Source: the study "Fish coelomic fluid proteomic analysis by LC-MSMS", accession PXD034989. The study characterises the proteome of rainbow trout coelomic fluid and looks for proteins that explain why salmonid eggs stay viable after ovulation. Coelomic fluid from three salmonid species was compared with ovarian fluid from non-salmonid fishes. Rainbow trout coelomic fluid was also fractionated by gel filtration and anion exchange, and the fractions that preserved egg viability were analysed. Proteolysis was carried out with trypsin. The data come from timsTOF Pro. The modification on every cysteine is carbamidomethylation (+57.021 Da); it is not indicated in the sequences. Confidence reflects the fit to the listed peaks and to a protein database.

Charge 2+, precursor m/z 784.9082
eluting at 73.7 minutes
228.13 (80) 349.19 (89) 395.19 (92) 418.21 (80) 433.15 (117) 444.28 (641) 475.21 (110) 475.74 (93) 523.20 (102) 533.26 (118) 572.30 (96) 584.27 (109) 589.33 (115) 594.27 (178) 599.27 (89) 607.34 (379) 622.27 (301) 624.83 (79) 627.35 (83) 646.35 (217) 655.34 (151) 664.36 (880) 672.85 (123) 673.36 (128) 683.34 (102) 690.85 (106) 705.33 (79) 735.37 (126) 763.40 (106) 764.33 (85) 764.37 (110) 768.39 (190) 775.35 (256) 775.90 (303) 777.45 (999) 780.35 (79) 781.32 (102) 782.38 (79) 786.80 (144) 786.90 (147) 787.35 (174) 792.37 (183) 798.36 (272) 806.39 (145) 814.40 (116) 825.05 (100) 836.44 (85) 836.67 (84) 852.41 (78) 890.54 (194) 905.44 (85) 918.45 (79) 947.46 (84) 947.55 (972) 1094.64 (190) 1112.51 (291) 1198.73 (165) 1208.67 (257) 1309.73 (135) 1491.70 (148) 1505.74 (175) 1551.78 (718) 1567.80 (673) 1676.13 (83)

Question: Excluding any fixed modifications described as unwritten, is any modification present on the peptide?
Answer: No, there is none to report.

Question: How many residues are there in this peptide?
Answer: Number of residues: 14.

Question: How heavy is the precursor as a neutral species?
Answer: 1567.802 Da, found by subtracting 1.00728 from the m/z and multiplying the difference by 2.

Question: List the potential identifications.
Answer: VCTNFGIIGYPSLK
Reliability: 99%
Other contenders: none

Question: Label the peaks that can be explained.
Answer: 444.28 = y(4), 475.21 = b(4), 523.20 = int(CTNF), 589.33 = y(5)-H2O, 594.27 = a(5), 607.34 = y(5), 622.27 = b(5), 646.35 = y(6)-H2O, 664.36 = y(6), 735.37 = y(13)^2+, 764.37 = a(7), 775.35 = b(7)-NH3, 775.90 = prec-H2O^2+, 777.45 = y(7), 792.37 = b(7), 890.54 = y(8), 905.44 = b(8), 947.55 = y(9), 1094.64 = y(10), 1208.67 = y(11), 1309.73 = y(12)